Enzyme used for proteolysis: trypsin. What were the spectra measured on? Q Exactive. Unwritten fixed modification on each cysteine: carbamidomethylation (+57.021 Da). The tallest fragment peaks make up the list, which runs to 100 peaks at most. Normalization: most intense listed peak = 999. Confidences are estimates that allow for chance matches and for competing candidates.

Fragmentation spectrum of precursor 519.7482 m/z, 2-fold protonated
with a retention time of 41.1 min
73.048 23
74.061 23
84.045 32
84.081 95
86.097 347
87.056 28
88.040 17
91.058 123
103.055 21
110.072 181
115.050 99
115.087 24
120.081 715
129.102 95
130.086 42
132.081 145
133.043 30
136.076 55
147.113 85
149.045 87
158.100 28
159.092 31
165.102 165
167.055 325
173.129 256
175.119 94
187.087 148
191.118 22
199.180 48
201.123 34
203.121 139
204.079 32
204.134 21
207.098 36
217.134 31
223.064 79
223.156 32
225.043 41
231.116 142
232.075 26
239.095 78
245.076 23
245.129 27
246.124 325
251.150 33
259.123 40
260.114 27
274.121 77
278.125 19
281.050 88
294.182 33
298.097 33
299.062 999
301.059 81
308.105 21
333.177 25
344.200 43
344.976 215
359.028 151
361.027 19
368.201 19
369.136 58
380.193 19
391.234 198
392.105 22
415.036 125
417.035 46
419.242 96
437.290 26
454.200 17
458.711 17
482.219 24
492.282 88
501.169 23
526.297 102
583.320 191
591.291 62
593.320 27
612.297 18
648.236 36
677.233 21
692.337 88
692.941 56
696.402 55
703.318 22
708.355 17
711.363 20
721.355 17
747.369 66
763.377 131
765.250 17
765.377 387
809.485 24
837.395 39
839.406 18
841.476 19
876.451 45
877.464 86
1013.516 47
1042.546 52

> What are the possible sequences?
SWGTDTPFK
Probability correct: 99%
Also possible: none

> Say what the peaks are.
147.113 [y1], 294.182 [y2], 391.234 [y3], 492.282 [y4], 708.355 [y6], 765.377 [y7], 274.121 [b2], 129.102 [y1-H2O], 130.086 [y1-NH3], 747.369 [y7-H2O], 246.124 [a2], 74.061 [imm. T], 84.081 [imm. K-NH3], 88.040 [imm. D], 120.081 [imm. F], 159.092 [imm. W]

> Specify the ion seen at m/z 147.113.
At m/z 147.113: y1, corresponding to the last residue (K), charge 1+.

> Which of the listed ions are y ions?
y1, y2, y3, y4, y6 and y7.